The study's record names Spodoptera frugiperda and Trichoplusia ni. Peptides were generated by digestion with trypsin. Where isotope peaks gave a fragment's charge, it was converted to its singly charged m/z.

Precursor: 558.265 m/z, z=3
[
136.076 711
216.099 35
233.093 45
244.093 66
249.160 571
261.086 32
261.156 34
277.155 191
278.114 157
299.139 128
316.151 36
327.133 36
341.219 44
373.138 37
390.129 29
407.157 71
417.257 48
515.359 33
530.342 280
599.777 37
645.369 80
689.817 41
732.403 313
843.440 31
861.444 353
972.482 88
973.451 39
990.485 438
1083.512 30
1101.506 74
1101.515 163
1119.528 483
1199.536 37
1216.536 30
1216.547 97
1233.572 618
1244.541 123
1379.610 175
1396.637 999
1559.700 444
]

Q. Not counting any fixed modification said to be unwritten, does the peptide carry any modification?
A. No reportable modification.

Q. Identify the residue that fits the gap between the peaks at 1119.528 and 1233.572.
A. The gap is 114.044, which matches asparagine (N), residue mass 114.043.

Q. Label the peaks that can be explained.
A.
y12 1396.637
immonium Y 136.076
y11 1233.572
a2 249.160
y10 1119.528
y13 1559.700
y9 990.485
y8 861.444
y7 732.403
y5 530.342
b2 277.155
y12-17 1379.610
y10-18 1101.515
YN internal 278.114
YY-28 internal 299.139
y11-17 1216.547
y9-18 972.482
y6 645.369
YNE internal 407.157
NE internal 244.093
y4 417.257
y12-18^2 689.817
y9-17 973.451
NEE internal 373.138
YY internal 327.133
SDI internal 316.151
NE-28 internal 216.099
y3 261.156
y8-18 843.440

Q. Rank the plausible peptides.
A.
1. LYYNEEESDIRGGK | 99%

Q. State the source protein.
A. Malectin-B (LOC118266598, A0A2H1X361, Spodoptera frugiperda), residues 157 to 170; the same sequence is also encoded elsewhere (other genes: 1).